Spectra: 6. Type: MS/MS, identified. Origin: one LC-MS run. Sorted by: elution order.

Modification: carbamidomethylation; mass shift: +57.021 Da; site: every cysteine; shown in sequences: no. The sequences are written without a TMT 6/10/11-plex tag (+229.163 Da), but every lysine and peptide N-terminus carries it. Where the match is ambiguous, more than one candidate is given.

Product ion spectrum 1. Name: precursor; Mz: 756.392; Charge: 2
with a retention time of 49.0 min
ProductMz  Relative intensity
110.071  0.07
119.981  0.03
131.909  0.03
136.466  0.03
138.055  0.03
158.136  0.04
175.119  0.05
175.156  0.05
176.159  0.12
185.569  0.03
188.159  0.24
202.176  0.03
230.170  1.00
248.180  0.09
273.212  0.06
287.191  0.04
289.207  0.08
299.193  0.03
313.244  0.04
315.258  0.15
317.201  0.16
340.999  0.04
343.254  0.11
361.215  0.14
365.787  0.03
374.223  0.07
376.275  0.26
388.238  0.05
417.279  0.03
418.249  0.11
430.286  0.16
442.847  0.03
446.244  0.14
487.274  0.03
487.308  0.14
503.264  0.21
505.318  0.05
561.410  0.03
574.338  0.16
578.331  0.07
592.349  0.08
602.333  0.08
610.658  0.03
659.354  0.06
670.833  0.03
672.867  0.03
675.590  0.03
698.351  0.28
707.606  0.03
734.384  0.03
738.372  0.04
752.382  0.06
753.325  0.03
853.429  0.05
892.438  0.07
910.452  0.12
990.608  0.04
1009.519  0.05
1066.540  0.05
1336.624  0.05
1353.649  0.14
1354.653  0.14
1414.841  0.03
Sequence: SEGVGTCSEK 99%
PTMs: only the fixed ones; Formula: C56[13C]8H108N14[15N]2O23S; Calculated mass: 1510.7703 Da; Bonds covered: 9 of 9; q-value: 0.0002
Peak assignments:
  376.275 y1
  505.318 y2
  592.349 y3
  752.382 y4
  853.429 y5
  910.452 y6
  1009.519 y7
  1066.540 y8
  317.201 b1
  446.244 b2
  503.264 b3
  602.333 b4
  659.354 b5
  487.308 y2-H2O
  574.338 y3-H2O
  892.438 y6-H2O
  289.207 a1
  418.249 a2
  230.170 cleaved tag

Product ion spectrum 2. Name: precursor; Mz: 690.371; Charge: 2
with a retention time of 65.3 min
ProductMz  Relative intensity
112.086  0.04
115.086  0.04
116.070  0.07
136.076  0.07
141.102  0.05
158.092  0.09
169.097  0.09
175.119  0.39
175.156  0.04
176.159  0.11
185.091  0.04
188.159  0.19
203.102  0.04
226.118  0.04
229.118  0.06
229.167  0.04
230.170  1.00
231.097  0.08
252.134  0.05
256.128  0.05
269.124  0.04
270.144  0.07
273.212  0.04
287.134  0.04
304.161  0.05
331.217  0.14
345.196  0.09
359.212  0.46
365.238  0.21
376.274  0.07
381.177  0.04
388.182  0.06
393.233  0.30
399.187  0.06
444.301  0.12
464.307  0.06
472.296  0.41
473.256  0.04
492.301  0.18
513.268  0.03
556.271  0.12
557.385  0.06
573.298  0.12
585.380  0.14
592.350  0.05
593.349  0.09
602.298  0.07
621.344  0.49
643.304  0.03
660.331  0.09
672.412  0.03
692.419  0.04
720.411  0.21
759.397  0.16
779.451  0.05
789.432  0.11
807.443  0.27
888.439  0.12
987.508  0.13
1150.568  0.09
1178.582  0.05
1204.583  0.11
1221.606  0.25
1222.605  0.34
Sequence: YVEVSPATER 99%
PTMs: only the fixed ones; Formula: C58[13C]4H99N14[15N]O20; Calculated mass: 1378.7295 Da; Bonds covered: 7 of 9; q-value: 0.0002
Peak assignments:
  175.119 y1
  304.161 y2
  573.298 y5
  660.331 y6
  759.397 y7
  888.439 y8
  987.508 y9
  393.233 b1
  492.301 b2
  621.344 b3
  720.411 b4
  807.443 b5
  158.092 y1-NH3
  287.134 y2-NH3
  388.182 y3-NH3
  556.271 y5-NH3
  643.304 y6-NH3
  789.432 b5-H2O
  365.238 a1
  464.307 a2
  593.349 a3
  692.419 a4
  779.451 a5
  141.102 int(PA-CO)
  169.097 int(PA)
  185.091 int(SP)
  203.102 int(TE-CO)
  229.118 int(VE)
  231.097 int(TE)
  252.134 int(PAT-H2O)
  256.128 int(SPA)
  270.144 int(PAT)
  399.187 int(PATE)
  112.086 imm R-NH3
  136.076 imm Y
  230.170 cleaved tag

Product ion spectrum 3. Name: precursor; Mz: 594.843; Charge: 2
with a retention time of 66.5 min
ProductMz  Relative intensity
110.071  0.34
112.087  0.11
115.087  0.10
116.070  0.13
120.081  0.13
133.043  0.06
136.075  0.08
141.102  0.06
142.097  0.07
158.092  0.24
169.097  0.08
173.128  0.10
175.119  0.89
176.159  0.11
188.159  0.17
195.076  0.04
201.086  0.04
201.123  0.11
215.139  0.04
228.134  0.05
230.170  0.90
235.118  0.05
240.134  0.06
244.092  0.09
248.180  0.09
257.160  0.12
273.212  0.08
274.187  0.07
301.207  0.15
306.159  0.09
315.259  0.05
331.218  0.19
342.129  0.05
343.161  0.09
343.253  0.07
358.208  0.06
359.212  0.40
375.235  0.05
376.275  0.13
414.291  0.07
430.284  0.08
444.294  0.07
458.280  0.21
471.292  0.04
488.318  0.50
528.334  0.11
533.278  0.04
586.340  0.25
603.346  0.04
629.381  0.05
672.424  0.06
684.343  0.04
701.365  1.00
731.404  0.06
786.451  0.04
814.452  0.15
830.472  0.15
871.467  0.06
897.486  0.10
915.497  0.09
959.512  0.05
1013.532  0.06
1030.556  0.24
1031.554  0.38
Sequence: EVQDLTVR 99%
PTMs: only the fixed ones; Formula: C48[13C]4H90N13[15N]O17; Calculated mass: 1187.6713 Da; Bonds covered: 7 of 7; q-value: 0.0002
Peak assignments:
  175.119 y1
  274.187 y2
  375.235 y3
  488.318 y4
  603.346 y5
  731.404 y6
  830.472 y7
  359.212 b1
  458.280 b2
  586.340 b3
  701.365 b4
  814.452 b5
  915.497 b6
  158.092 y1-NH3
  257.160 y2-NH3
  358.208 y3-NH3
  471.292 y4-NH3
  684.343 b4-NH3
  897.486 b6-H2O
  331.218 a1
  430.284 a2
  786.451 a5
  173.128 int(TV-CO)
  201.123 int(TV)
  215.139 int(LT)
  228.134 int(VQ)
  244.092 int(QD)
  343.161 int(VQD)
  112.087 imm R-NH3
  230.170 cleaved tag

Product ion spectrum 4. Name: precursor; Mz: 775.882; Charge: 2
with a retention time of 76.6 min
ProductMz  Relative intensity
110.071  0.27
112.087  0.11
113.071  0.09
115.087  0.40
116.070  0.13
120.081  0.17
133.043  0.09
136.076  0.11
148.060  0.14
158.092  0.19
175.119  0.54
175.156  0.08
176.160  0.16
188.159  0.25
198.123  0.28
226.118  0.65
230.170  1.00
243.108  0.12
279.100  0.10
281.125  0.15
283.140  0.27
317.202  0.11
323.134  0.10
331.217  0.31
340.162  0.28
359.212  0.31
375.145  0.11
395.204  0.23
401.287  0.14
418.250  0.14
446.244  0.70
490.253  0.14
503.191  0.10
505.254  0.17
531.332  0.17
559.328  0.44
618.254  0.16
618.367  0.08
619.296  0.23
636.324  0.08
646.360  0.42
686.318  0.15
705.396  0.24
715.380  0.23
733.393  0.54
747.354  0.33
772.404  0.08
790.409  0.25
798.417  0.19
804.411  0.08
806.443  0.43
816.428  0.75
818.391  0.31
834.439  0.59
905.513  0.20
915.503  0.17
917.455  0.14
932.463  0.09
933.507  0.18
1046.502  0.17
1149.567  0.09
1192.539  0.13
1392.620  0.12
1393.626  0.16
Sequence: EMEQAVELCGR 95%
PTMs: only the fixed ones; Formula: C60[13C]4H108N17[15N]O22S2; Calculated mass: 1549.7432 Da; Bonds covered: 8 of 10; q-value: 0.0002
Peak assignments:
  175.119 y1
  505.254 y4
  932.463 y8
  1192.539 y10
  359.212 b1
  490.253 b2
  619.296 b3
  747.354 b4
  818.391 b5
  917.455 b6
  1046.502 b7
  158.092 y1-NH3
  375.145 y3-NH3
  331.217 a1
  112.087 imm R-NH3
  133.043 imm C(cam)
  230.170 cleaved tag
Likely co-fragmented peptide: SEISSTVPQGGME (2+), giving y1 148.060, y2 279.100, b2 446.244, b3 559.328, y6 618.254, b4 646.360, b5 733.393, b6 834.439, b7 933.507

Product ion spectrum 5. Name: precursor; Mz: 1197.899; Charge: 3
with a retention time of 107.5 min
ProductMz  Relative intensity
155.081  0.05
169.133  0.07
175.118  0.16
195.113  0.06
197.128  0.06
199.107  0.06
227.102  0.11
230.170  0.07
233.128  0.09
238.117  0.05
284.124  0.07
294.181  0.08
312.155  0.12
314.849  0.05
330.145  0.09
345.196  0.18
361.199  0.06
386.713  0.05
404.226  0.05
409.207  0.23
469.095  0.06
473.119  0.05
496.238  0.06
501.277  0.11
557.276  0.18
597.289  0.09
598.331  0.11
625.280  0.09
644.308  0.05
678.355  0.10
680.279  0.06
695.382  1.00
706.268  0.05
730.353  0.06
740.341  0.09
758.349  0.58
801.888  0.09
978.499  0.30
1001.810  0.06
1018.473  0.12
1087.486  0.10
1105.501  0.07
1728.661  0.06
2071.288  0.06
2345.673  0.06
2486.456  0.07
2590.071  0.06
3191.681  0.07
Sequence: DPDSNPYSLLDTSEPEPPVDSEPGEPPPASAR 90%
PTMs: only the fixed ones; Formula: C152[13C]4H236N37[15N]O59; Calculated mass: 3590.6739 Da; Bonds covered: 13 of 31; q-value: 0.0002
Peak assignments:
  175.118 y1
  404.226 y4
  501.277 y5
  598.331 y6
  695.382 y7
  978.499 y10
  801.888 y16++
  345.196 b1
  557.276 b3
  644.308 b4
  758.349 b5
  1018.473 b7
  1105.501 b8
  678.355 y7-NH3
  740.341 b5-H2O
  1087.486 b8-H2O
  730.353 a5
  155.081 int(PG)
  169.133 int(PV-CO)
  195.113 int(PP)
  197.128 int(PV)
  199.107 int(EP-CO)
  227.102 int(EP)
  284.124 int(EPG)
  294.181 int(PPV)
  312.155 int(PVD)
  409.207 int(PPVD)
  496.238 int(PPVDS)
  625.280 int(PPVDSE)
  230.170 cleaved tag

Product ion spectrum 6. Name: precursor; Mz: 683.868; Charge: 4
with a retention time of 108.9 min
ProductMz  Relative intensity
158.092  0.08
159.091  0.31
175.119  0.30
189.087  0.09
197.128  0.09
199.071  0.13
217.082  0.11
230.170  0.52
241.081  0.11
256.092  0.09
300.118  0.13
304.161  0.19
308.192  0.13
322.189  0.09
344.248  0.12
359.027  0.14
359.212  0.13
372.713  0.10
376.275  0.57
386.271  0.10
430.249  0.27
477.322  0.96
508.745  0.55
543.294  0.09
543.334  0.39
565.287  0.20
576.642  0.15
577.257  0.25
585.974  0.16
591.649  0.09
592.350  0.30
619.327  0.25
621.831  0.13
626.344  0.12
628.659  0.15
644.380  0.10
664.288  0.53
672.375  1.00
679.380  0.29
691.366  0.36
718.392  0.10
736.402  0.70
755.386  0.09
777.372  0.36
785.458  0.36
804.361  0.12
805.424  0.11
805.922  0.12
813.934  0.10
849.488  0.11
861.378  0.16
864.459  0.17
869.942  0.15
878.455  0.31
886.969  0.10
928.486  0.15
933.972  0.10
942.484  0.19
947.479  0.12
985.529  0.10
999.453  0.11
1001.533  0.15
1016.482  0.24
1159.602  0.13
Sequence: RQEEEDLLRVEEQLGSDTK 99%
PTMs: only the fixed ones; Formula: C109[13C]8H196N30[15N]2O42; Calculated mass: 2731.4394 Da; Bonds covered: 13 of 18; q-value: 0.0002
Peak assignments:
  376.275 y1
  477.322 y2
  592.350 y3
  679.380 y4
  736.402 y5
  849.488 y6
  386.271 b1
  322.189 b3++
  1016.482 b6
  508.745 b6++
  565.287 b7++
  621.831 b8++
  813.934 b11++
  878.455 b12++
  585.974 b12+++
  942.484 b13++
  628.659 b13+++
  718.392 y5-H2O
  626.344 b3-NH3
  755.386 b4-NH3
  999.453 b6-NH3
  691.366 b9-NH3++
  805.424 b11-NH3++
  869.942 b12-NH3++
  933.972 b13-NH3++
  189.087 int(DT-CO)
  199.071 int(DT-H2O)
  217.082 int(DT)
  230.170 cleaved tag
  805.922 b11-NH3++ isotope

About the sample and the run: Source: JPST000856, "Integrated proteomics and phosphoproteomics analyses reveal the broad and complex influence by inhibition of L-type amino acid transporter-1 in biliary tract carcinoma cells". The sample originates from Homo sapiens. Conditions of this sample: strain: KKU-100; material: biliary tract cancer cells; extract: whole proteome. Proteolytic enzyme: trypsin. Instrument = Q Exactive.